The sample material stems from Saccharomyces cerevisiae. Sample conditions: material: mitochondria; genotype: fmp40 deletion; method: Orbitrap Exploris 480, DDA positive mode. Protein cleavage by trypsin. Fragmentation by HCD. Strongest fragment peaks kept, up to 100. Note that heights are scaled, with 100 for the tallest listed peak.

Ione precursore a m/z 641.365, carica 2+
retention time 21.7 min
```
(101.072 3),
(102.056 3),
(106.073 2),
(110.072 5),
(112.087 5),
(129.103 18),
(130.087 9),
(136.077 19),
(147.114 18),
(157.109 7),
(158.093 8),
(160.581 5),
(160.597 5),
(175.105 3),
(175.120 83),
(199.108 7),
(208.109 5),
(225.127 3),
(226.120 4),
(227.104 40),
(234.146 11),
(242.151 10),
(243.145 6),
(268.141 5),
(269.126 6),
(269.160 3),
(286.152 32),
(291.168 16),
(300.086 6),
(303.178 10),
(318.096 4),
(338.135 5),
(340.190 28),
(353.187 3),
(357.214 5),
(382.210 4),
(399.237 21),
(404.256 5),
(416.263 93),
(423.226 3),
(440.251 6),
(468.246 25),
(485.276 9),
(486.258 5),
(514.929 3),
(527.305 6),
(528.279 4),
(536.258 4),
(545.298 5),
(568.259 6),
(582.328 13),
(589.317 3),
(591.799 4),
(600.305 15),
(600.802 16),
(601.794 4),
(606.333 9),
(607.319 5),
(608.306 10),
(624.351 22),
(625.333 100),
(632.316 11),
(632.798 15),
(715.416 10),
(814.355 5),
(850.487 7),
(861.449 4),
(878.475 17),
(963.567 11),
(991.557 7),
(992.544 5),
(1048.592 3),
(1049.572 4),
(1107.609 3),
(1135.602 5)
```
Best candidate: RLAVSSTYIGSK (prob. 90%)
Intensity explained: 18%
Bond coverage: 5 of 11
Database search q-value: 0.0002
From protein: Ubiquinone biosynthesis protein COQ9, mitochondrial (COQ9, Q05779)
Residues: 192-203
Protein's organism: Saccharomyces cerevisiae
Order not shown by the fragments: R1-T7
Peak assignments: 136.077 = imm. Y; 147.114 = y_1; 129.103 = y_1-H2O; 878.475 = b_8; 291.168 = y_3; 963.567 = a_9; 234.146 = y_2; 715.416 = b_7; 130.087 = y_1-NH3; 850.487 = a_8; 991.557 = b_9; 1135.602 = b_11; 112.087 = imm. R-NH3; 404.256 = y_4; 861.449 = b_8-NH3; 1048.592 = b_10; 1107.609 = y_11-H2O